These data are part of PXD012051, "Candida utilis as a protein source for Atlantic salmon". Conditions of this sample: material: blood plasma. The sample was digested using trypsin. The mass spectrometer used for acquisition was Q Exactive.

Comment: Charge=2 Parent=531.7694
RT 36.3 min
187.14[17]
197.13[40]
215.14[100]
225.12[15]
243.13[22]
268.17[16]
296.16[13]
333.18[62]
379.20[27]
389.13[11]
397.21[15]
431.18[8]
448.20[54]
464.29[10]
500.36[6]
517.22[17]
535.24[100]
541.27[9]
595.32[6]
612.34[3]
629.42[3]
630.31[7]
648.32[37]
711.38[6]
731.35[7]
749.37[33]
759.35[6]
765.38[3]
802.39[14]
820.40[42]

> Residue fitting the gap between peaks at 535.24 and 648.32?
The residue mass of leucine or isoleucine (L/I) is 113.08, which matches the gap of 113.08.

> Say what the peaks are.
y3 +GEK 333.18 | y4 +N(+0.98) 448.20 | y5 +S 535.24 | y6 +L 648.32 | y7 +T 749.37 | y8 +A 820.40 | b2 +EL 243.13 | y4-NH3 431.18 | y5-H2O 517.22 | y6-H2O 630.31 | y7-H2O 731.35 | y8-H2O 802.39 | b2-H2O 225.12 | b3-H2O 296.16 | b4-H2O 397.21 | a2 215.14 | int(SN(+0.98)GE) 389.13

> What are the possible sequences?
ELATLSN(+0.98)GEK (99%)

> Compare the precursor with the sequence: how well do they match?
From the calculated m/z, 531.7693, an error of +0.2 ppm follows.

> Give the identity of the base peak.
The identity of the m/z 535.24 peak is y5: the last 5 residues (SNGEK), charge 1+.